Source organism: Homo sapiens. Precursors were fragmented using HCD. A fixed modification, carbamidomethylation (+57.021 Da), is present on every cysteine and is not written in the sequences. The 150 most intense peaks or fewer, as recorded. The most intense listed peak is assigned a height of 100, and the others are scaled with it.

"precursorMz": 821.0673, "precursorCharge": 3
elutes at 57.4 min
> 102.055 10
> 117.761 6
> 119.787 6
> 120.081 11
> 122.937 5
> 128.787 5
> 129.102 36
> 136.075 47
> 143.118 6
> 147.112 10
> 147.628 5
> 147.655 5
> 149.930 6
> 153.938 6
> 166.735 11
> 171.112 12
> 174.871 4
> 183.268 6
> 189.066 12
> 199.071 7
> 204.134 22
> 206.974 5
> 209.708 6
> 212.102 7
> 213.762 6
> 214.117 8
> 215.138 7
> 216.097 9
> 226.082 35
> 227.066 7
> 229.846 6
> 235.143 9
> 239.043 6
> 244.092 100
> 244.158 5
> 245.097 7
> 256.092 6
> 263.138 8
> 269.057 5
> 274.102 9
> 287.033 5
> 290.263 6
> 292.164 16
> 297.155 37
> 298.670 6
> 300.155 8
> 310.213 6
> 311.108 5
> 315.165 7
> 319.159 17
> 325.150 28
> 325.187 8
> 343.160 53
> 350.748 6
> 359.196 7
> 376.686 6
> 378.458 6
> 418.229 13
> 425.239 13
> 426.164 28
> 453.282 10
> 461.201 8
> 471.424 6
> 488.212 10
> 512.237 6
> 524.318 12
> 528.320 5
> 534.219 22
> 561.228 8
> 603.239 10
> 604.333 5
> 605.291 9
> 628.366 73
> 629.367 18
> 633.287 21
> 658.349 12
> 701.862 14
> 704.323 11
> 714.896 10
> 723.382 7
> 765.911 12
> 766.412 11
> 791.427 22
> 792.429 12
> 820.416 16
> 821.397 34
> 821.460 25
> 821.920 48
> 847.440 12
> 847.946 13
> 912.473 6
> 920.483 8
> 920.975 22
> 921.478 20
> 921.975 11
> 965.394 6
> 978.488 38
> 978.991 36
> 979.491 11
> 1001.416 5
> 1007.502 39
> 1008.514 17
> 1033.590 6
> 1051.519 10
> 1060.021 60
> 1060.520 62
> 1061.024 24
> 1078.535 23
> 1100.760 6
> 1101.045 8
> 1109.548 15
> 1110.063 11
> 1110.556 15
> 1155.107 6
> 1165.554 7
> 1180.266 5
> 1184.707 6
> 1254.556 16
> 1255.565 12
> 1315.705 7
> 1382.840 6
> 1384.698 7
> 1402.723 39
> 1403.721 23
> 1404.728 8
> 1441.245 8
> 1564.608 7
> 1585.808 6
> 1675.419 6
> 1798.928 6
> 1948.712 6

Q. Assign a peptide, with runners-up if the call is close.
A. ENVYDFYKPNLASEYPIVDGK
Estimated probability: 99%

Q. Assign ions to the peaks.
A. 102.06: a1, 120.08: Imm-F, 129.10: y1-H2O, 136.08: Imm-Y, 147.11: y1, 204.13: y2, 212.10: int(PN), 214.12: int(NV), 216.10: a2, 226.08: b2-H2O, 227.07: b2-NH3, 235.14: int(VY-CO), 244.09: b2, 245.10: b2 iso1, 263.14: int(VY), 292.16: int(YK), 310.21: int(PIV), 315.17: a3, 319.16: y3, 325.15: b3-H2O, 325.19: int(PNL), 343.16: b3, 418.23: y4, 425.24: int(PIVD), 426.16: int(YDF), 453.28: int(KPNL), 488.21: b4-H2O, 603.24: b5-H2O, 628.37: y6, 629.37: y6 iso1, 701.86: y13++, 765.91: y14++, 766.41: y14++ iso1, 791.43: y7, 792.43: y7 iso1, 847.44: y15++, 847.95: y15++ iso1, 920.98: y16++, 921.48: y16++ iso1, 921.98: y16++ iso2, 978.49: y17++, 978.99: y17++ iso1, 979.49: y17++ iso2, 1007.50: y9, 1008.51: y9 iso1, 1060.02: y18++, 1060.52: y18++ iso1, 1061.02: y18++ iso2, 1078.54: y10, 1101.05: y19-NH3++, 1109.55: y19++, 1384.70: y13-H2O, 1402.72: y13, 1403.72: y13 iso1, 1404.73: y13 iso2

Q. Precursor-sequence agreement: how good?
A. The m/z calculates to 821.0689, so the error is -2.0 ppm.

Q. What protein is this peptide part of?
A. Hydroxymethylglutaryl-CoA synthase, mitochondrial (HMGCS2, P54868), residues 236 to 256.